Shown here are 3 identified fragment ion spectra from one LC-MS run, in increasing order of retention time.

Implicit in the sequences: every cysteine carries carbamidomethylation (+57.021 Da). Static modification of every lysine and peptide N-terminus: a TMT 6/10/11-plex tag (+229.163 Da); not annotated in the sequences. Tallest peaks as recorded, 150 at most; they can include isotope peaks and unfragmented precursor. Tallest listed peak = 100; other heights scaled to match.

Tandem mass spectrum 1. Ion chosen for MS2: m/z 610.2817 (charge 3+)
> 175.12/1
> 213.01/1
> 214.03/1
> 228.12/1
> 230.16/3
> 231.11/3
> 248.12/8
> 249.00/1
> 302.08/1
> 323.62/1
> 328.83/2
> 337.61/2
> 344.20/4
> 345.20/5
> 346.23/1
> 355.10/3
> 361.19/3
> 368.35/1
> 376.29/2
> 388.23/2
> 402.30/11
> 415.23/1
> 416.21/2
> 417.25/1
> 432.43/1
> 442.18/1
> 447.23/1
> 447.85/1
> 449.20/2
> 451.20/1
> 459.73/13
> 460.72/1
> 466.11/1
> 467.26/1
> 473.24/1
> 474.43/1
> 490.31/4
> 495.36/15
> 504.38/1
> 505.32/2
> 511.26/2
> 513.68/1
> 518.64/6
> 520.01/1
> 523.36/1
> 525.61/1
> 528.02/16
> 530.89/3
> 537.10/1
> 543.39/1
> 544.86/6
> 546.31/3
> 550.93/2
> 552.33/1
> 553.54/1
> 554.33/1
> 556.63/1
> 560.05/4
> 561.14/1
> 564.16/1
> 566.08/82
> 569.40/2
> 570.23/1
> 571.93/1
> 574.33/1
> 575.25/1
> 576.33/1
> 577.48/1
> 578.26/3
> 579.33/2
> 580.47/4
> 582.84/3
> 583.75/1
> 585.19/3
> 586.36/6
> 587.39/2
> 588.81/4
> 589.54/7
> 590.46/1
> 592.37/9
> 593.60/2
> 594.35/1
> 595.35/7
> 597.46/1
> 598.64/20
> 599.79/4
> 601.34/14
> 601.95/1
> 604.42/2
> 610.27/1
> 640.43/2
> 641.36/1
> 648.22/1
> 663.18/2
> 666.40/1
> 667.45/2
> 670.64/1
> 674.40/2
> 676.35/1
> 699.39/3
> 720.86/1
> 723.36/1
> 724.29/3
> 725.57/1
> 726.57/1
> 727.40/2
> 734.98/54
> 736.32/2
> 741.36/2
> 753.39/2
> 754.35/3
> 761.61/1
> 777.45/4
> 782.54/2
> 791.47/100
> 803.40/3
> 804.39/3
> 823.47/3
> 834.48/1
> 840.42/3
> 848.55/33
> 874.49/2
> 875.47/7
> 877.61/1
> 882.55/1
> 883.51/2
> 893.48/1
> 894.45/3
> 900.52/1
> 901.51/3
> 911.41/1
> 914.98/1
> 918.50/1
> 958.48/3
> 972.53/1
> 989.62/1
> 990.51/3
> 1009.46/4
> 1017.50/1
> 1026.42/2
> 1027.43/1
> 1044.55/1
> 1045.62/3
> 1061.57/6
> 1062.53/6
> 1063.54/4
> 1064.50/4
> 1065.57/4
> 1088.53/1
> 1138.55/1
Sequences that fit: {"HGSYEDAVHS(fo)GALND": "85%"}
Formula: C74[13C]4H114N21[15N]O29 | Cleavages seen: 10 of 14 | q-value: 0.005
Identified fragments:
- y2, 248.12
- y3, 361.19
- y8, 840.42
- y10, 1026.42
- y11^2+, 578.26
- b3, 511.26
- b4, 674.40
- b5, 803.40
- b5^2+, 402.30
- b6^2+, 459.73
- b7^2+, 495.36
- b8^2+, 544.86
- b11^2+, 699.39
- b12^2+, 734.98
- b13^2+, 791.47
- b13^3+, 528.02
- b14^2+, 848.55
- b14^3+, 566.08
- y2-H2O, 230.16
- y10 13C, 1027.43

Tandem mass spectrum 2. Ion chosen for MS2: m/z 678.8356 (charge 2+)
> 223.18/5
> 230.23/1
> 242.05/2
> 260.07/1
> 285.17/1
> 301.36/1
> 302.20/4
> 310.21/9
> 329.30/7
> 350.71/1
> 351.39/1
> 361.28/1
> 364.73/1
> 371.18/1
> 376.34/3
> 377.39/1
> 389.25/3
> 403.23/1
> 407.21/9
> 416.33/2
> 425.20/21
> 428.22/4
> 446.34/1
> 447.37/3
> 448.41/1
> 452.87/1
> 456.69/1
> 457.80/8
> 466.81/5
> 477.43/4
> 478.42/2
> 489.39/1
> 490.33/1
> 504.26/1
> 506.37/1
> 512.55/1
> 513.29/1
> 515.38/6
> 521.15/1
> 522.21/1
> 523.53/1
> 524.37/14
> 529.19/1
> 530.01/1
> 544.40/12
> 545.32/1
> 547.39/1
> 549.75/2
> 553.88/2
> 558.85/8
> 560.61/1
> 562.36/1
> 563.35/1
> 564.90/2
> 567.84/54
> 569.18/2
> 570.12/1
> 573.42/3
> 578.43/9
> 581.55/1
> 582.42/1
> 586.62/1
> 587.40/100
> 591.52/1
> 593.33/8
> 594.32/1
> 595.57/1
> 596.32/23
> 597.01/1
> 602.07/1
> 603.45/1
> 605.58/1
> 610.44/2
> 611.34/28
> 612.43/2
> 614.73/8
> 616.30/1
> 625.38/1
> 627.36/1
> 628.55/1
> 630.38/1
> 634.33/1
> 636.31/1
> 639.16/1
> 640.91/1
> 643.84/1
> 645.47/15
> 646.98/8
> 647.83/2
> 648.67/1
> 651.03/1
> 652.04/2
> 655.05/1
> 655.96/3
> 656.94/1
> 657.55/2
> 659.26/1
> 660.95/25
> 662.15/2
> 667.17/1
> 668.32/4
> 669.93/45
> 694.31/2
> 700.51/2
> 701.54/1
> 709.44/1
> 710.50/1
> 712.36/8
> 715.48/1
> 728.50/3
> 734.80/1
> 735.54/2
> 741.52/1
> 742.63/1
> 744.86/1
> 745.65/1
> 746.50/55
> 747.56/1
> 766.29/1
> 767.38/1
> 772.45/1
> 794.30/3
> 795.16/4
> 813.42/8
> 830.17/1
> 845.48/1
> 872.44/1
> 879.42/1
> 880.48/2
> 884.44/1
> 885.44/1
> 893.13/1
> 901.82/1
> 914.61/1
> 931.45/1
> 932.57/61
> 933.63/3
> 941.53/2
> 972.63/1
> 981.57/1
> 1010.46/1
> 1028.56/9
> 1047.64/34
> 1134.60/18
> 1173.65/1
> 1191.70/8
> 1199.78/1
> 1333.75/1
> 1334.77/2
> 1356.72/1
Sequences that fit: {"VSQTTWDSGF": "99%"}
Formula: C58[13C]4H90N13[15N]O20 | Cleavages seen: 9 of 9 | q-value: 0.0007
Identified fragments:
- y2, 223.18
- y3, 310.21
- y4, 425.20
- y5, 611.34
- y6, 712.36
- y7, 813.42
- y9, 1028.56
- b1, 329.30
- b2, 416.33
- b3, 544.40
- b4, 645.47
- b5, 746.50
- b6, 932.57
- b7, 1047.64
- b8, 1134.60
- b9, 1191.70
- y4-H2O, 407.21
- y5-H2O, 593.33
- b5-H2O, 728.50
- p-H2O^2+, 669.93
- b3 13C, 545.32
- y5-H2O 13C, 594.32
- y5 13C, 612.43
- b5 13C, 747.56
- b6 13C, 933.63

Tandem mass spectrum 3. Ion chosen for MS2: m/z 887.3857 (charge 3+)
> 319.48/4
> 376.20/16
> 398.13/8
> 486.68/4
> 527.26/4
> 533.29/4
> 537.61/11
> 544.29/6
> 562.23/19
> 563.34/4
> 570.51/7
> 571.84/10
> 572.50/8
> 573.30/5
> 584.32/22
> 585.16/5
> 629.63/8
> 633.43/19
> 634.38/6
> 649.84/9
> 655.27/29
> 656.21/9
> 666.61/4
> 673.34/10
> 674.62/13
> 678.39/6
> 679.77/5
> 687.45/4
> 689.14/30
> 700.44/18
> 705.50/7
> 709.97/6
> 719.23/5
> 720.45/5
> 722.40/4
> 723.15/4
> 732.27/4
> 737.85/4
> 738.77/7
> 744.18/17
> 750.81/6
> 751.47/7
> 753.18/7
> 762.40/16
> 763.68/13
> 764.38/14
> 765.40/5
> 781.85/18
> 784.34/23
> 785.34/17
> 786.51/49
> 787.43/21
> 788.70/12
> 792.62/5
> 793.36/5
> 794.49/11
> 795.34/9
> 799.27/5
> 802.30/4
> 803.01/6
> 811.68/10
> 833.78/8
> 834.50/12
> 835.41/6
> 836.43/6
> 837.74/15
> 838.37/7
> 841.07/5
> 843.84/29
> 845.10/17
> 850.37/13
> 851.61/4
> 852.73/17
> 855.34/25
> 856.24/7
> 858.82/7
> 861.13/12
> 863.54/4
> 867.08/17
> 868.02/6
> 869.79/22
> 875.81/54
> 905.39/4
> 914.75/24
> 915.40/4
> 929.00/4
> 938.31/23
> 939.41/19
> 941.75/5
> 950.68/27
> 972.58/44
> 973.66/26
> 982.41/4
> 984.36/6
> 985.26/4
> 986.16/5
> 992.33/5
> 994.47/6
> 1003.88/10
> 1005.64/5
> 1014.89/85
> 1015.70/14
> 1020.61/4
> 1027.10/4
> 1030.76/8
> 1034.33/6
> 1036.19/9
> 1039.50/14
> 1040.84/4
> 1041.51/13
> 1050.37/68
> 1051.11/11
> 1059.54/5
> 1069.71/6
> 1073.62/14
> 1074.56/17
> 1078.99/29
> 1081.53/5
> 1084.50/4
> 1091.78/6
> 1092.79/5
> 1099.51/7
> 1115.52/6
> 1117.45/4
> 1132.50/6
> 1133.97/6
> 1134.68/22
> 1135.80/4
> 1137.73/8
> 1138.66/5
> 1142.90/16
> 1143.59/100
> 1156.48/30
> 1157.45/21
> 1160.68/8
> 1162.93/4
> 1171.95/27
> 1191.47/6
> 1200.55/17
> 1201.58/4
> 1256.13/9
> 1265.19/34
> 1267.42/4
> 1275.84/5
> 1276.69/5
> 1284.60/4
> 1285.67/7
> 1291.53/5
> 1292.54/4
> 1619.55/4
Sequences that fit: {"DNLTLWTSDTQGDEAEAGEGGEN, carrying a sodium ion in place of a proton (+21.982 Da) at an undetermined site": "90%"}
Identified fragments:
- y4, 376.20
- y5, 527.26
- y6, 584.32
- y7, 655.27
- y8, 784.34
- y9, 855.34
- y10, 984.36
- y11, 1099.51
- y12, 1156.48
- y13, 1284.60
- b3, 572.50
- b4, 673.34
- b5, 786.51
- b6, 972.58
- b7, 1073.62
- b8, 1160.68
- b9, 1275.84
- y9-NH3, 838.37
- y6 13C, 585.16
- y7 13C, 656.21
- b5 13C, 787.43
- y9 13C, 856.24
- b6 13C, 973.66
- y10 13C, 985.26
- y12 13C, 1157.45
- b9 13C, 1276.69

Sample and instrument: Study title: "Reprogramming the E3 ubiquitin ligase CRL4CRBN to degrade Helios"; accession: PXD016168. Organism(s): Homo sapiens. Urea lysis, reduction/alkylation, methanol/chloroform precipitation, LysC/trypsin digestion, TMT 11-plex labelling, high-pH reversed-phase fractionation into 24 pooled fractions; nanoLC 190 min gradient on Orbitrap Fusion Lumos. The sample: run type: fraction series; strain: Jurkat; material: cells; health: T-cell acute lymphoblastic leukemia cell line; time: 4 hours; tmt channels: vehicle (DMSO) x3, ALV1 1 µM, ALV2 1 µM; fraction: 14. The sample was digested using trypsin. Instrument = Orbitrap Fusion Lumos; fragmentation = CID. Fragment masses are of low resolution, good to about 0.5 m/z.